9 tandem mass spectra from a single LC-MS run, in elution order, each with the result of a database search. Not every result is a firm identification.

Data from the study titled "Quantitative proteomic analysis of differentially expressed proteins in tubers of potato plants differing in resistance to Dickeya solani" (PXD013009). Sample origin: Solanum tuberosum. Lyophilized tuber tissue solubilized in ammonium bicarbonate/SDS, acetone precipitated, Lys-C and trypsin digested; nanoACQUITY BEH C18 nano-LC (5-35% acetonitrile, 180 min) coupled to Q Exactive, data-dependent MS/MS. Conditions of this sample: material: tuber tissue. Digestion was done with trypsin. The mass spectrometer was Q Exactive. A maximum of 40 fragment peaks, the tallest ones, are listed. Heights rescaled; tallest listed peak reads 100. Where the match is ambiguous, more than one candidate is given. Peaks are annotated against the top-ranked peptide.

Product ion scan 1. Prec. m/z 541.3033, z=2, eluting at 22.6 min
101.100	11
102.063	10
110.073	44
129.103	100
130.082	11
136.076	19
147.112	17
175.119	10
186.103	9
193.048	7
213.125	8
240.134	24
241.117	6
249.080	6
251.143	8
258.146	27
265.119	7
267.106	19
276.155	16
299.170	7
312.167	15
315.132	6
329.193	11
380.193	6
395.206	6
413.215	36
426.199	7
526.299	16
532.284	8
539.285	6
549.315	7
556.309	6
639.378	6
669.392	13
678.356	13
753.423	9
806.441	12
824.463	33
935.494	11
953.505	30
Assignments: y1 +K = 147.11; y2 +E = 276.16; y3 +H = 413.22; y4 +L = 526.30; y5 +I = 639.38; y6 +N = 753.42; y7 +A = 824.46; y8 +E = 953.51; b2 +KE = 258.15; b5 +ANI = 556.31; b6 +L = 669.39; b8 +HE = 935.49; y1-H2O = 129.10; y3-H2O = 395.21; b2-H2O = 240.13; b2-NH3 = 241.12; b4-NH3 = 426.20; b5-NH3 = 539.29; internal-ANI = 299.17; internal-EAN = 315.13; internal-LHE = 380.19; Imm-H = 110.07
Candidate: KEANILHEK
ID confidence: 0.99
Molecular formula: C47H80N14O15

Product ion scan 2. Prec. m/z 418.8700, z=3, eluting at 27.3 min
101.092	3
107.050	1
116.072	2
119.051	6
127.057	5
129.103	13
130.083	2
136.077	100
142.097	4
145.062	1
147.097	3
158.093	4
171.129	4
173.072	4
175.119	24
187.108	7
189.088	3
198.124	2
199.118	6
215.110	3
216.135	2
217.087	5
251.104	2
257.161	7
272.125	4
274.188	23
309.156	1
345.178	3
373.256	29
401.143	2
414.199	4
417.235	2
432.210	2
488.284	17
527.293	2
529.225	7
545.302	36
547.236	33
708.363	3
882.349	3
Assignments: y1 +R = 175.12; y2 +V = 274.19; y3 +V = 373.26; y4 +D = 488.28; y5 +G = 545.30; y6 +Y = 708.36; b2 +KS = 216.14; b3 +E = 345.18; b4 +S = 432.21; b5 +D = 547.24; b8 +YGD = 882.35; y1-NH3 = 158.09; y2-NH3 = 257.16; y5-H2O = 527.29; b2-H2O = 198.12; b4-H2O = 414.20; b5-H2O = 529.23; internal-GDV = 272.13; Imm-Y = 136.08
Candidate: KSESDYGDVVR
ID confidence: 0.99
Molecular formula: C52H83N15O21

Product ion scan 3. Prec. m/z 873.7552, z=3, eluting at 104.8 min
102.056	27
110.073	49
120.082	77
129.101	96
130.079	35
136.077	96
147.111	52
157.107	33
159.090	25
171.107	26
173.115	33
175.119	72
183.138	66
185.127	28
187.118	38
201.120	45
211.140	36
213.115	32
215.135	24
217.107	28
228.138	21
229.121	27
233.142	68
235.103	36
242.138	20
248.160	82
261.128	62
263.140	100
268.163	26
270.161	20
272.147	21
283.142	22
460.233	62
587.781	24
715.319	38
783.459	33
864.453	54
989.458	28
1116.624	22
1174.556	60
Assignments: y1 +K = 147.11; y2 +T = 248.16; y4 +PD = 460.23; y10 = 1174.56; y10++ = 587.78; b2 +YP = 261.13; b10 = 989.46; y1-H2O = 129.10; internal-PGHEFF = 715.32; Imm-E = 102.06; Imm-H = 110.07; Imm-F = 120.08; Imm-Y = 136.08
Candidate: YPIGVASEGDITELPGHEFFPDTK
ID confidence: 0.90
Molecular formula: C120H175N27O39 | Species: Solanum tuberosum

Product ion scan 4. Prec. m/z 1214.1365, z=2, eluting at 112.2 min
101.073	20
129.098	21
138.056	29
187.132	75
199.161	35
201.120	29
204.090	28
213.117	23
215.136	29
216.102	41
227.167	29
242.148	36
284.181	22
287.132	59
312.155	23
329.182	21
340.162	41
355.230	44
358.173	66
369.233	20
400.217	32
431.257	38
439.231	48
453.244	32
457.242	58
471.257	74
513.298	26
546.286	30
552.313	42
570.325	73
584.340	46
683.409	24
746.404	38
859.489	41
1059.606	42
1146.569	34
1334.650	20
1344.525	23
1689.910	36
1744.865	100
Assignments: y9 = 1146.57; y11 +TS = 1334.65; y15 = 1744.87; b5 = 513.30; b6 +A = 584.34; b7 +V = 683.41; Imm-Q = 101.07
Candidate: IISQAAVPDVVTSPFVEQWQGR
ID confidence: 0.90
Molecular formula: C110H171N29O33

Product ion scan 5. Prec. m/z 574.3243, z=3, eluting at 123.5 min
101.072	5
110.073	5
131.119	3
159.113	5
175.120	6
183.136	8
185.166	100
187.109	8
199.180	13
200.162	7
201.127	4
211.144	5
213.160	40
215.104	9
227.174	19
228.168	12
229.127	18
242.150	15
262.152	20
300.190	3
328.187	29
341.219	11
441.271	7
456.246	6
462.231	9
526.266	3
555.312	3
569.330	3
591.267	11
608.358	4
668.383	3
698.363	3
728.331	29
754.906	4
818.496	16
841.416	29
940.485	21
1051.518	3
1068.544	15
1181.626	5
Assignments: y1 +R = 175.12; y2 +S = 262.15; y4 +AE = 462.23; y6 +HE = 728.33; y7 +I = 841.42; y8 +V = 940.49; y9 +Q = 1068.54; y10 +L = 1181.63; y12++ +DV = 698.36; y13++ +L = 754.91; b2 +LV = 213.16; b4 +LD = 441.27; y9-NH3 = 1051.52; y9-NH3++ = 526.27; a2 = 185.17; internal-DV-CO = 187.11; internal-DV = 215.10; internal-LQ = 242.15; internal-VLD = 328.19; internal-VLQ = 341.22; internal-DVLQ = 456.25; Imm-Q = 101.07; Imm-H = 110.07
Candidate: LVLDVLQVIHEAESR
ID confidence: 0.99
Molecular formula: C76H129N21O24 | Species: Solanum tuberosum

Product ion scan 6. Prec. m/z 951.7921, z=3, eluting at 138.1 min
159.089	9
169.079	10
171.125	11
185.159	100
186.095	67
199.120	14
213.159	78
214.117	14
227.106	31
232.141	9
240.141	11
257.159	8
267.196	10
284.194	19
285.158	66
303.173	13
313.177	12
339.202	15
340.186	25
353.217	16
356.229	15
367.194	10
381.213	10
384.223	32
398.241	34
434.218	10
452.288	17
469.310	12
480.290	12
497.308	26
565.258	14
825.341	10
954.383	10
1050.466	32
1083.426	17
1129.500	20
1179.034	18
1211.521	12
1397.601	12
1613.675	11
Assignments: y2 +GR = 232.14; y4 +MA = 434.22; y5 +M = 565.26; y7 +ME = 825.34; y8 +E = 954.38; y9 +E = 1083.43; y10 +K = 1211.52; y11 +W = 1397.60; y13 +SE = 1613.68; y17++ = 1050.47; y19++ +GT = 1129.50; y20++ +V = 1179.03; b2 +IV = 213.16; b3 +A = 284.19; b4 +N = 398.24; b5 +V = 497.31; b4-NH3 = 381.21; a5 = 469.31; internal-NV = 214.12; internal-VAN = 285.16; internal-PEL = 340.19; internal-VANV = 384.22
Candidate: IVANVVGTPELFSEWKEEMEMMAGR
ID confidence: 0.99
Molecular formula: C125H197N31O39S3

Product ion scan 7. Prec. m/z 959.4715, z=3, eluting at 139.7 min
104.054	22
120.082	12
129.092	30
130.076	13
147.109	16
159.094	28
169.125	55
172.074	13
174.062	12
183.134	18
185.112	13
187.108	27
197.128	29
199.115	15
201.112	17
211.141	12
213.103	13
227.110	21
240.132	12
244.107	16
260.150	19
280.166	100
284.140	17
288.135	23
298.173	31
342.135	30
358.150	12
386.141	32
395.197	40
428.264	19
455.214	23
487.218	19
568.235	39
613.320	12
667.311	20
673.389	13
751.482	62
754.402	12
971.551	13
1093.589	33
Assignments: y6 = 754.40; y9 +PEI = 1093.59; b3 +(ac)-MDP = 386.14; b5-H2O = 568.24; b6-H2O = 667.31; a3 = 358.15; internal-DPEI = 455.21; internal-PLSTVD = 613.32; Imm-M = 104.05; Imm-W = 159.09
Candidate: (ac)-MDPVTVWGNEPLSTVDPEIHDLIEK
ID confidence: 0.60

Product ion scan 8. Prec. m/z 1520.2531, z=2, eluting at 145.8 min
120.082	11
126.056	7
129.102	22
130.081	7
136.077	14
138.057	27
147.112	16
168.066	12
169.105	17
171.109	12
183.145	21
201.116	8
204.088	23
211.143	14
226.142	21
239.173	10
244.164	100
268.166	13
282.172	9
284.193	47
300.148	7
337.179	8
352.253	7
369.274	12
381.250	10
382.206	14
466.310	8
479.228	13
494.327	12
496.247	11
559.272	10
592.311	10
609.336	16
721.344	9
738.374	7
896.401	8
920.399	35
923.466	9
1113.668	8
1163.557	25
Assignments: y1 +K = 147.11; y2 +P = 244.16; y5 +AED = 559.27; y8 +SSY = 896.40; y11 +PGL = 1163.56; b3 +LGL = 284.19; b5 +LP = 494.33; y1-H2O = 129.10; internal-PIG = 268.17; internal-GLLP = 381.25; internal-PIGN = 382.21; internal-PIGNN = 496.25; internal-PIGNNI = 609.34; Imm-F = 120.08; Imm-Y = 136.08
Candidate: LGLLPIGNNIEYFMATEPGLSSYAEDPK
ID confidence: 0.90
Molecular formula: C138H211N31O44S

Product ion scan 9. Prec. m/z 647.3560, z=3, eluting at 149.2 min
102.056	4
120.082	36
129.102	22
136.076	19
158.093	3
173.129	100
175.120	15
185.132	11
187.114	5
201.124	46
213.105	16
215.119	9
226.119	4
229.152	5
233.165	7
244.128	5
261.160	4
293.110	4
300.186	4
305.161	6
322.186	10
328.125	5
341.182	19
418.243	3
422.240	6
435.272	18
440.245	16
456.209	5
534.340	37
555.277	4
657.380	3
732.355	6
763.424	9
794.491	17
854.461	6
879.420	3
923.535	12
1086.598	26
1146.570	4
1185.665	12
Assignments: y1 +R = 175.12; y2 +F = 322.19; y3 +L = 435.27; y4 +V = 534.34; y6 +FI = 794.49; y7 +E = 923.54; y8 +Y = 1086.60; y9 +V = 1185.67; y10++ +K = 657.38; y12++ +PD = 763.42; b2 +SL = 201.12; b8 = 854.46; b10 +YE = 1146.57; y1-NH3 = 158.09; y2-NH3 = 305.16; y3-NH3 = 418.24; a2 = 173.13; internal-FI-CO = 233.17; internal-DK = 244.13; internal-FI = 261.16; internal-PDK = 341.18; internal-DPDK = 456.21; internal-PDKVYE = 732.36; Imm-E = 102.06; Imm-F = 120.08; Imm-Y = 136.08
Candidate: SLVDPDKVYEFIVLFR
ID confidence: 0.99
Molecular formula: C93H142N20O25 | Species: Solanum tuberosum